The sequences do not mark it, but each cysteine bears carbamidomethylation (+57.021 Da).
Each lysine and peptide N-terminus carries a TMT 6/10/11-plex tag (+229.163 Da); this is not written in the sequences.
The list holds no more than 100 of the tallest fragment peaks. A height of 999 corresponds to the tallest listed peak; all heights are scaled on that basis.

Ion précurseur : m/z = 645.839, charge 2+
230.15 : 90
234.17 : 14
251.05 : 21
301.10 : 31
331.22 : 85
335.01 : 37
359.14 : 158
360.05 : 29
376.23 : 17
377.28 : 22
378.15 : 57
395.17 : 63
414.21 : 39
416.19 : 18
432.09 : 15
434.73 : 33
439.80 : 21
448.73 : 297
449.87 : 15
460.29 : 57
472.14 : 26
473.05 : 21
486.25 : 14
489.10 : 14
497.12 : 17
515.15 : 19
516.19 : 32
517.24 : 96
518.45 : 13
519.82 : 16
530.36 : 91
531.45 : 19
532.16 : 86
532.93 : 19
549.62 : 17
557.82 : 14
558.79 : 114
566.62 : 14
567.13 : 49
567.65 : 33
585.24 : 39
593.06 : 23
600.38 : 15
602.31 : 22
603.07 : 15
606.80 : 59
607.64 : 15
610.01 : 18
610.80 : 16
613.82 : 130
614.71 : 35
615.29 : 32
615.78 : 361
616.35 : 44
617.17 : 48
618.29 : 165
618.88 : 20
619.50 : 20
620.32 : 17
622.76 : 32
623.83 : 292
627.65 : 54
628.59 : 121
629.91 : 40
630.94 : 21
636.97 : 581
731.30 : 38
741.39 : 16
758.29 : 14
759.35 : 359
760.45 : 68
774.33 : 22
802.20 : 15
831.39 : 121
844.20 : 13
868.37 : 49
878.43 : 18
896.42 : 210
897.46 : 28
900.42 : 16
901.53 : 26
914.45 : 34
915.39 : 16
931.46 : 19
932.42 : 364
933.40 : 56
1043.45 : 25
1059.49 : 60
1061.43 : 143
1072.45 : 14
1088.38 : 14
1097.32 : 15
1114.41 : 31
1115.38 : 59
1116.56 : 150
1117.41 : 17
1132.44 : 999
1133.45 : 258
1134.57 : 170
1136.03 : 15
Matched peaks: [(636.97, "prec-H2O++"), (932.42, "y8+"), (759.35, "b5+"), (448.73, "b6++"), (896.42, "b6+"), (618.29, "a4+"), (359.14, "b1+"), (1116.56, "b8+"), (831.39, "y7+"), (558.79, "b8++"), (517.24, "b3+"), (530.36, "b7++"), (532.16, "y4+"), (331.22, "a1+"), (760.45, "b5+ isotope"), (395.17, "y3+"), (1059.49, "b7+"), (460.29, "b2+"), (378.15, "y3-NH3+"), (933.40, "y8+ isotope"), (914.45, "y8-H2O+"), (360.05, "b1+ isotope"), (897.46, "b6+ isotope"), (774.33, "y6+"), (1117.41, "b8+ isotope")]
Plausible peptides: {"ETGEIHYGR": 0.99}
Calculated monoisotopic mass: 1289.6567 Da | Explained intensity: 45% | Bond coverage: 7 of 8 | From protein: 2,3,4,5-tetrahydropyridine-2,6-dicarboxylate N-succinyltransferase (dapD, P0A9D8) | Location: 218-226 | Protein's organism: Escherichia coli | Order taken from the database: E4-I5

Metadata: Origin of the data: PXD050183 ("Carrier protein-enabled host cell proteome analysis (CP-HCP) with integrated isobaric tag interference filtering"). The biological source of the sample is Escherichia coli. The sample: strain: DH5-alpha; material: cell lysate digest; medium: LB broth. Proteolytic enzyme: trypsin. MS2 spectra: CID, acquired on Orbitrap Fusion. Low-resolution MS/MS; allow 0.5 m/z on fragment masses.